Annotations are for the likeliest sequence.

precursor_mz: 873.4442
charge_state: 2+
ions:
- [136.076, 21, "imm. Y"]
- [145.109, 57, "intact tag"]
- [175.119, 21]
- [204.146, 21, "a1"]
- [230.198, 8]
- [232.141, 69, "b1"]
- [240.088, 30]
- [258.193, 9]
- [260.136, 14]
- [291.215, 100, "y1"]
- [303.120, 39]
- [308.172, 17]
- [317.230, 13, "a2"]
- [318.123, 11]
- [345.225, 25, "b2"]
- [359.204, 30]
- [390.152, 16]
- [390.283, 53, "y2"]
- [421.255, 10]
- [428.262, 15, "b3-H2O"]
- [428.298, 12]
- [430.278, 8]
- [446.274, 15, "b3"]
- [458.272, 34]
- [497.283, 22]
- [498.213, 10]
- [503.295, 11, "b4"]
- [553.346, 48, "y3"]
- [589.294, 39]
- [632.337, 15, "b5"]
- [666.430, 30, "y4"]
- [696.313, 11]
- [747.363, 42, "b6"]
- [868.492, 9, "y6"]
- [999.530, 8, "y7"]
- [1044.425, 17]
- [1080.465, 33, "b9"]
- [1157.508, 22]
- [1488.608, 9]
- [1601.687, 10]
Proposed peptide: [+144.1021]-SITGEDMSDIYVK[+144.1021]
ID confidence: 99%
PTMs: an iTRAQ 4-plex tag on the N-terminus and an iTRAQ 4-plex tag on K13 | Elemental formula: C70[13C]6H124N16[15N]2O26S | Theoretical neutral mass: 1744.8797 Da | Intensity explained: 59% | Bond coverage: 11 of 12 | Protein match: Myoferlin (Myof, Q69ZN7) | Taxon: Mus musculus | Neutral mass: 1744.874 Da | Order not fixed by the main ion series: S8-D9

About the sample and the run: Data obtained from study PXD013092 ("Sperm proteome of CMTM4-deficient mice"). Species sampled: Mus musculus. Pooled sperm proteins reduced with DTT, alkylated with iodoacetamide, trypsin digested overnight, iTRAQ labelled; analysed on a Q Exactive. Conditions of this sample: material: sperm; itraq mix: Cmtm4 knockout and wild type. The sample was digested using trypsin. What were the spectra measured on? Q Exactive.